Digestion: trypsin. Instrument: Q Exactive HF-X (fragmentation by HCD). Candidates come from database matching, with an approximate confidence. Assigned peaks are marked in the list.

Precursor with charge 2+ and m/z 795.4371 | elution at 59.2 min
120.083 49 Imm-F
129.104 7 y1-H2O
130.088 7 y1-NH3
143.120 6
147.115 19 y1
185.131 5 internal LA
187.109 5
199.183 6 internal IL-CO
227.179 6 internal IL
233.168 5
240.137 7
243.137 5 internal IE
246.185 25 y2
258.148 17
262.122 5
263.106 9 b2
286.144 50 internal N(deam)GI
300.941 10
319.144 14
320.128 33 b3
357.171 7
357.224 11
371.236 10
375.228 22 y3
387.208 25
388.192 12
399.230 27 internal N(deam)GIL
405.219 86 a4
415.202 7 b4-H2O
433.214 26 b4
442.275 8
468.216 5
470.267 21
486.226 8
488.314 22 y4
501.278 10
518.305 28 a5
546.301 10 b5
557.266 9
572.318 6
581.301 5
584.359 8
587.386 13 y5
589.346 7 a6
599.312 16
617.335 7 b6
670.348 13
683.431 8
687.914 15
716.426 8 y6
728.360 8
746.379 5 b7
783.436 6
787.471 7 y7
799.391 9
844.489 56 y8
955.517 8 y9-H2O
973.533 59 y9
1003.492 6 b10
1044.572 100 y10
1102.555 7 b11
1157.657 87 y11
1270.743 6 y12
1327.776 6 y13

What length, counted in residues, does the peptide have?
15 residues long.

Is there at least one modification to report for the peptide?
Reportable modification: yes; deamidation on N2.

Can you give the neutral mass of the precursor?
M = (m/z − 1.00728) × 2 = 1588.860 Da.

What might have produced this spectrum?
FN(deam)GILAEGAEVIEVK
Reliability: very strong